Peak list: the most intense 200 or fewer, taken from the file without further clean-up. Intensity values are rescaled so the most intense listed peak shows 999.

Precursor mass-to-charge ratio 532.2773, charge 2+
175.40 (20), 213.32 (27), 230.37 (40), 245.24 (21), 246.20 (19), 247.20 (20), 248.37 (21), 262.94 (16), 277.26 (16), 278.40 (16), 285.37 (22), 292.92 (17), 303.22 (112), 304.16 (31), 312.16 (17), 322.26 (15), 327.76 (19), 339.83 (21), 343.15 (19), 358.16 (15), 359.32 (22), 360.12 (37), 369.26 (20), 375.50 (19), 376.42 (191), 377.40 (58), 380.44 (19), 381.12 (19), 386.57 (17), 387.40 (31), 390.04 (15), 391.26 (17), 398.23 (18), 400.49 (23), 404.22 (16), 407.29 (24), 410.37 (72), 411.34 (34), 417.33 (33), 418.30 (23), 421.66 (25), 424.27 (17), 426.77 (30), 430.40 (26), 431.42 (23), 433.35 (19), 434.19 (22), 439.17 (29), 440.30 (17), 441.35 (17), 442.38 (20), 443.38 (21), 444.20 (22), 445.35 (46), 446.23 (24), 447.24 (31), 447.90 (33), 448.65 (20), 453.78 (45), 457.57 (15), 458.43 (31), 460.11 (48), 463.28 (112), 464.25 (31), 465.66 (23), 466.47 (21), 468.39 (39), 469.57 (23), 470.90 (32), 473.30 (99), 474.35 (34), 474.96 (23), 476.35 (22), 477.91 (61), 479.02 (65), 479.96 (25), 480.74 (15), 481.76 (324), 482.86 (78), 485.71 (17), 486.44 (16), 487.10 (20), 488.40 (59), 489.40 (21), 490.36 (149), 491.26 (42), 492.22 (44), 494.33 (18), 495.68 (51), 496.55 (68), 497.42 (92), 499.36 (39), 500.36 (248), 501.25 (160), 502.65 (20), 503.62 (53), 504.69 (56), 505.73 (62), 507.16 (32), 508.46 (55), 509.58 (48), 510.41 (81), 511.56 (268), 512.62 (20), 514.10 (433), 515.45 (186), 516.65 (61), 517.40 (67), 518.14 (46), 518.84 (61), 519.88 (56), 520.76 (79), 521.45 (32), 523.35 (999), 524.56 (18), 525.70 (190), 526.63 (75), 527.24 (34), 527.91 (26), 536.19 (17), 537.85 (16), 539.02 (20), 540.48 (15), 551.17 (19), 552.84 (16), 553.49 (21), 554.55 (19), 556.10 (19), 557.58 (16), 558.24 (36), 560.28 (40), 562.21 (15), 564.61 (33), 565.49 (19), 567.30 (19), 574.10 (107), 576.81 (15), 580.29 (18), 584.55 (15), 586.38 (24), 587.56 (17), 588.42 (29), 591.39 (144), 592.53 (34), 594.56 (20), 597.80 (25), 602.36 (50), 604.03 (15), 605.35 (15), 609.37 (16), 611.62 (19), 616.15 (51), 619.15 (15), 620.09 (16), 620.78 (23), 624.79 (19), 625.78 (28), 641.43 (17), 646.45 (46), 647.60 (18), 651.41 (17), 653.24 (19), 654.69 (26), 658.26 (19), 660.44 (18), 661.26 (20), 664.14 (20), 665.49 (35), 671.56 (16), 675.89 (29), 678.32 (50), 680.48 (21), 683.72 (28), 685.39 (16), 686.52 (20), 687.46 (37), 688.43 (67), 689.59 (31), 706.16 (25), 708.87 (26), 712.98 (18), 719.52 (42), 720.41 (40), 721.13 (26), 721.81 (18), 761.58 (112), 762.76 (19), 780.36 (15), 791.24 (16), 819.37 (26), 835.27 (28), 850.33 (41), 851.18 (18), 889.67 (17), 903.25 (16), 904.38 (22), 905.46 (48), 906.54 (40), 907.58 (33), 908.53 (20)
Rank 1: DEDLTNK(tmt), confident, 98%
PTMs: a TMT 6/10/11-plex tag on K7
Theoretical neutral mass: 1062.5396 Da
Cleavages seen: 5 of 6
Protein: Inhibitor of nuclear factor kappa-B kinase-interacting protein (Ikbip, Q9DBZ1)
Annotation:
* 523.35 = p-H2O(2+)
* 376.42 = y1
* 490.36 = y2
* 591.39 = y3
* 574.10 = b5
* 473.30 = b4
* 688.43 = b6
* 377.40 = y1 iso1
* 491.26 = y2 iso1
* 360.12 = b3
* 592.53 = y3 iso1
* 474.35 = b4 iso1
* 689.59 = b6 iso1
* 245.24 = b2

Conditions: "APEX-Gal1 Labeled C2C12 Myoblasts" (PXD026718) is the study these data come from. Sample source (organism): Mus musculus. Conditions of this sample: strain: C2C12; material: myoblast cells; treatment: APEX-galectin-1 proximity labeling; extract: streptavidin enrichment of biotinylated proteins. The protease used was trypsin. Spectra were recorded on Orbitrap Fusion using CID fragmentation. Expect fragment mass errors of up to 0.5 m/z.